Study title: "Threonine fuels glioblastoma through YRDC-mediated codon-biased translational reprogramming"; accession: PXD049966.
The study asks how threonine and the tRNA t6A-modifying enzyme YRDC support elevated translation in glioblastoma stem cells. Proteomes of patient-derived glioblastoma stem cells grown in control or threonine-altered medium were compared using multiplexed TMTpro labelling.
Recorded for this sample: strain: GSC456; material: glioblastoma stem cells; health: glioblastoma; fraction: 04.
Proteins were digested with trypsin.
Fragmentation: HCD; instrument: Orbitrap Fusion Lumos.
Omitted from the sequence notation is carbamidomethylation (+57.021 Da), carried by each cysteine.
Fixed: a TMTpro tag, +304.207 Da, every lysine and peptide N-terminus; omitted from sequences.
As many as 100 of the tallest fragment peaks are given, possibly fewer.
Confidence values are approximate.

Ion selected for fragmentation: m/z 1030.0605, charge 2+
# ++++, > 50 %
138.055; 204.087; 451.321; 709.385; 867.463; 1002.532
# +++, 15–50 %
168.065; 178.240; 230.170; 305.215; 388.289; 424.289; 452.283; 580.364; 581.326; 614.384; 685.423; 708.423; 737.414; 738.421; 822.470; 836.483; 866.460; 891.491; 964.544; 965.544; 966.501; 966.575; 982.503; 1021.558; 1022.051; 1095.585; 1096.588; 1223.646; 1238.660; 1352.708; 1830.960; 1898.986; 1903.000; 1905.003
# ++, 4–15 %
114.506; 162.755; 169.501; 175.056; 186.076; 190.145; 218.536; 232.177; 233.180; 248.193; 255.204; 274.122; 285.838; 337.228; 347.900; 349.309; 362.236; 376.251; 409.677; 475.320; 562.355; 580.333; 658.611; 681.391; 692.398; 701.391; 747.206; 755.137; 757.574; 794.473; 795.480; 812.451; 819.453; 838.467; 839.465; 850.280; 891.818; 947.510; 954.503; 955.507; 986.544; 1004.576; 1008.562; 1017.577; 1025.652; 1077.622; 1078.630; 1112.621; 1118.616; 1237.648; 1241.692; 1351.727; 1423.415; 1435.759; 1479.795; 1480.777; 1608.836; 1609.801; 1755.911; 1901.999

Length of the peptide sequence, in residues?
Length: 11 residues.

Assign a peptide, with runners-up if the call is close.
FEQLCLQQQEK - very high, 99%

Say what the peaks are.
305.215 cleaved tag
424.289 a1
451.321 y1
452.283 b1
562.355 y2-H2O
580.364 y2
581.326 b2
681.391 a3
708.423 y3
709.385 b3
794.473 a4
819.453 y4-NH3
822.470 b4
836.483 y4
947.510 y5-NH3
954.503 a5
964.544 y5
965.544 y5 13C
982.503 b5
1021.558 prec-NH3²⁺
1077.622 y6
1078.630 y6 13C
1095.585 b6
1096.588 b6 13C
1223.646 b7
1237.648 y7